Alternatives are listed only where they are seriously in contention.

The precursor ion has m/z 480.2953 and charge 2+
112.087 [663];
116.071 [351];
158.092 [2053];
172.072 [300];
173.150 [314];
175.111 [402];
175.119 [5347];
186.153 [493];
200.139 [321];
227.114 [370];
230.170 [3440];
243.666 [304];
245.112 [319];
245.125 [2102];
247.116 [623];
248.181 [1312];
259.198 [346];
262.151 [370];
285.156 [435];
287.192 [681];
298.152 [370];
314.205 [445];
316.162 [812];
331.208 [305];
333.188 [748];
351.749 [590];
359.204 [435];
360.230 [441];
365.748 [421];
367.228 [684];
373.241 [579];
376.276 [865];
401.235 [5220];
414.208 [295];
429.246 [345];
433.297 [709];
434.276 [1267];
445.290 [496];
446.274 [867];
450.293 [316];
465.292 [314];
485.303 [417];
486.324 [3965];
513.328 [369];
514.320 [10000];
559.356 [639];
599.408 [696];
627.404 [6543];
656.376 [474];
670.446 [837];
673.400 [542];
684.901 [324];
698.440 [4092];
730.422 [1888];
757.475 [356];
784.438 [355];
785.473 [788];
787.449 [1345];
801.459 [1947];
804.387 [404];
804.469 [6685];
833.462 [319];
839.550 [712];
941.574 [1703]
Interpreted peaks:
ion	m/z
y1	175.119
y2	262.151
y3	333.188
y4	446.274
y5	559.356
y6	673.400
b1	287.192
b2	401.235
b3	514.320
b4	627.404
b5	698.440
b6	785.473
y1-NH3	158.092
y2-NH3	245.125
y3-NH3	316.162
y4-NH3	429.246
y6-NH3	656.376
a1	259.198
a2	373.241
a3	486.324
a4	599.408
a5	670.446
a6	757.475
imm. R-NH3	112.087
intact tag	230.170
Rank 1: [+229.1629]-GNILASR
Est. probability: 0.99
Elemental formula: C38[13C]4H75N12[15N]O12
Calculated monoisotopic mass: 958.5763 Da
Error: -0.2 ppm
Intensity explained: 64%
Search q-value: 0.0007
Observed mass: 958.576 Da

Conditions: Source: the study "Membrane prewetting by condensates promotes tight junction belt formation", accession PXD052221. Species sampled: Canis lupus familiaris. Experimental condition: strain: MDCK-II. The digestion used trypsin. Instrument = Orbitrap Fusion Lumos.